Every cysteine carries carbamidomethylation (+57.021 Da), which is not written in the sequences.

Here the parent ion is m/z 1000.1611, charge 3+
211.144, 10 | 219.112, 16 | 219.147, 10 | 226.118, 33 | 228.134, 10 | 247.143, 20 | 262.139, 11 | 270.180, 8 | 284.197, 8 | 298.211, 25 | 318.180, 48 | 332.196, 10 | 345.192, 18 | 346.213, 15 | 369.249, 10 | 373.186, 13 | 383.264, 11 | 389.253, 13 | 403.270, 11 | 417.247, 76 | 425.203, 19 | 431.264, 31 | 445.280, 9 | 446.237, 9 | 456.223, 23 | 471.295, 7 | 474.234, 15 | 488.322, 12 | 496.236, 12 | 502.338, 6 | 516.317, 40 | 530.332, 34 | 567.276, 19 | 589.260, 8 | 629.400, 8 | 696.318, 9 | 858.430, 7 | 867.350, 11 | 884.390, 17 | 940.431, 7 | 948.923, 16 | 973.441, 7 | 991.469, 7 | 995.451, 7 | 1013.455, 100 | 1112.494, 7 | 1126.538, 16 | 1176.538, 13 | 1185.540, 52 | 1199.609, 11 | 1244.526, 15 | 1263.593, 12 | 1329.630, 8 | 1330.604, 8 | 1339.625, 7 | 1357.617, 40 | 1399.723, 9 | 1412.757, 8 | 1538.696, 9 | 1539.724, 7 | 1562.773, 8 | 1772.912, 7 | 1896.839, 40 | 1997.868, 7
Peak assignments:
1013.455  y9
417.247  int VVFA
1185.540  y22(2+)
318.180  int VFA
1896.839  y17
516.317  b5
226.118  int PGA
431.264  int VFAI
298.211  b3
567.276  y5
425.203  y3
948.923  y17(2+)
1126.538  y10
474.234  int PGAFT
346.213  int VVF
1176.538  y22-18(2+)
373.186  int PGAF
1263.593  y11
496.236  y4
488.322  a5
262.139  y2
332.196  int FAI
445.280  b4
696.318  y6
1538.696  y14
589.260  int PGYEAA
629.400  b6
1997.868  y18
995.451  y9-18
What it could be: {"VVVFAIPGAFTPTCSSTHLPGYEAAYDK": "firm, 99%"}
Mass error: +1.1 ppm
Bond coverage: 15 of 27
From protein: Redoxin domain-containing protein (PTTT1_LOCUS50639, A0A8J9TMY5)
Residues: 85-112
Observed mass: 2997.461 Da
Stretches of unproven order: P7-F10, P12-C14, S15-T17, P20-Y22, D27-K28

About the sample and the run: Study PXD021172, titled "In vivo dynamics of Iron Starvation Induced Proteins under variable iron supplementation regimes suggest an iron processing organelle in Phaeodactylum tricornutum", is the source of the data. The biological material was derived from Phaeodactylum tricornutum. Conditions of this sample: material: cells. Proteins were cut into peptides with trypsin. The measurements were made on Q Exactive Plus.